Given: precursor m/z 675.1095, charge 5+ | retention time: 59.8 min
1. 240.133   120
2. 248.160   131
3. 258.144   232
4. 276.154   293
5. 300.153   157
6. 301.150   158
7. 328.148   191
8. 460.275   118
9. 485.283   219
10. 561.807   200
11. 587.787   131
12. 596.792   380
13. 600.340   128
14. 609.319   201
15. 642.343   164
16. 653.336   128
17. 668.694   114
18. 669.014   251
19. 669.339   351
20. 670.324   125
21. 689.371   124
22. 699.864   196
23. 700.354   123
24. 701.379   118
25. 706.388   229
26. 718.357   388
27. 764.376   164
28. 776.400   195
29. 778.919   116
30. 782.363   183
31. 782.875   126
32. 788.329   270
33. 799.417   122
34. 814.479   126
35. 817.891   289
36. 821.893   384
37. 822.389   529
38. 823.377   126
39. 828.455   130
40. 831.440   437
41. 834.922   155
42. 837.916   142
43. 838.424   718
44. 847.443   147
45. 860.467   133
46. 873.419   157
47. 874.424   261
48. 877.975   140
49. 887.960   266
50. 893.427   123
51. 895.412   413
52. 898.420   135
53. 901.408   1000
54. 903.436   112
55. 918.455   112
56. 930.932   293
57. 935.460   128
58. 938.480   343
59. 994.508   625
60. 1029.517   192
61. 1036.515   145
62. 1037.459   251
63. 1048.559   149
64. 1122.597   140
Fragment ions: 276.15 (y2 +EK), 642.34 (y11^2), 699.86 (y12^2 +D), 764.38 (y13^2 +E), 821.89 (y14^2 +D), 895.41 (y15^2 +M(ox)), 930.93 (y16^2 +A), 328.15 (b3 +(ac)-ADV), 669.34 (b6 +LDL), 258.14 (y2-H2O), 300.15 (a3), 822.39 (y14^2 13C)
ID: (ac)-ADVLDLHEAGGEDFAM(ox)DEDGDESIHKLKEK (good)
PTMs: acetylation on the N-terminus and oxidation on M16
Share of listed intensity explained: 23%
Bonds covered: 9 of 29
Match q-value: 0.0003
From protein: RNA-binding protein 8A (RBM8A, Q9Y5S9)
Position in protein: 2-31
Taxon: Homo sapiens
Another precursor seems to contribute: AMREENGLKYIEEAIEK, charge 3, m/z 675.01; its peaks: 460.28 (y4), 718.36 (y6), 788.33 (b7), 831.44 (y7), 901.41 (b8), 994.51 (y8), 1122.60 (y9)

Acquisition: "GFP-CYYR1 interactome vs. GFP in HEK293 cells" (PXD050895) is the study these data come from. Sampled organism(s): Homo sapiens. The sample: strain: HEK293; material: cell lysate; extract: GFP-Trap affinity pull-down. Proteolysis: trypsin. Mass spectrometer: Q Exactive HF-X. Fragmentation method: HCD.